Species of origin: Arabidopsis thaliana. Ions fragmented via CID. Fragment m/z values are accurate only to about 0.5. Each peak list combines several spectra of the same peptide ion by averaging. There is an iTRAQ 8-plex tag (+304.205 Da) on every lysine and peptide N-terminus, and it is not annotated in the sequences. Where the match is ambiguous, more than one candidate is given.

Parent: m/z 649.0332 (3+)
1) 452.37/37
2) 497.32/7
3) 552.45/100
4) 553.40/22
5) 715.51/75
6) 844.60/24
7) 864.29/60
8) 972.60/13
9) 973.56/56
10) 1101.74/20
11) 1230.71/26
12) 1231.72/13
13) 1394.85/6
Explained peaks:
- 552.45: y2
- 715.51: y3
- 844.60: y4
- 972.60: y5
- 973.56: b7
- 1101.74: b8
- 1230.71: b9
- 553.40: y2 isotope
- 1231.72: b9 isotope
Best hit: NLAGEIAQEYTK
Reliability: 0.90
Modifications: only the fixed ones; Explained intensity: 76%; Species: Arabidopsis thaliana; Order not shown by the fragments: N1-A7, T11-K12